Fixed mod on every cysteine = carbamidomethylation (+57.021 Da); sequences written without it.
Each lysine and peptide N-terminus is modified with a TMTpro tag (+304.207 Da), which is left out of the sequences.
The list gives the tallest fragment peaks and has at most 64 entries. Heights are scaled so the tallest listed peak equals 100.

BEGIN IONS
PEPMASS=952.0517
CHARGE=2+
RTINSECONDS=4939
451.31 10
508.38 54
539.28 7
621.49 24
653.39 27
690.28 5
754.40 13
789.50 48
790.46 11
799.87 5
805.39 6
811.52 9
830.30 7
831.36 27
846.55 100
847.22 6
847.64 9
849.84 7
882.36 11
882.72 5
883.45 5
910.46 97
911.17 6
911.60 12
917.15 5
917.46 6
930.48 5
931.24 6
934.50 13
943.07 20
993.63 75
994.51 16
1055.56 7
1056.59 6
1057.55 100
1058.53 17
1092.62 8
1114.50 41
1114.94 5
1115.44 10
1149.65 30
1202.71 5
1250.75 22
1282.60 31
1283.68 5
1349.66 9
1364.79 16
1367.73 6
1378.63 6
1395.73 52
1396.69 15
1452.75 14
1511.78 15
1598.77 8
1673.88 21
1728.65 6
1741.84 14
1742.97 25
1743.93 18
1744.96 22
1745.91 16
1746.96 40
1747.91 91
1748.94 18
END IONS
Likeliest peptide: SFNTGVFGPALGK, 99%
PTMs: only the fixed ones
Chemical formula: C76[13C]14H141N17[15N]4O23
Precursor error: +1.5 ppm
Share of listed intensity explained: 65%
Bond coverage: 11 of 12
Species: Streptomyces formicae
Neutral mass: 1902.089 Da
Peak assignments:
451.31	y1 +K
508.38	y2 +G
621.49	y3 +L
789.50	y5 +PA
846.55	y6 +G
993.63	y7 +F
1092.62	y8 +V
1149.65	y9 +G
1250.75	y10 +T
1364.79	y11 +N
1511.78	y12 +F
539.28	b2 +SF
653.39	b3 +N
754.40	b4 +T
811.52	b5 +G
910.46	b6 +V
1057.55	b7 +F
1114.50	b8 +G
1282.60	b10 +PA
1395.73	b11 +L
1452.75	b12 +G
1378.63	b11-NH3
1367.73	a11
943.07	parent-H2O 2+
790.46	y5 M+1
994.51	y7 M+1
1058.53	b7 M+1
1283.68	b10 M+1
1396.69	b11 M+1

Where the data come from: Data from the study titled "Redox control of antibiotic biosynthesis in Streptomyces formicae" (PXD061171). The biological material was derived from Streptomyces formicae. Sample details: material: whole-cell biomass; medium: SFM agar; time: 5 days growth. Proteolytic enzyme: trypsin. Precursors were fragmented using CID; instrument: Orbitrap Eclipse. Fragment tolerance: 0.5 m/z.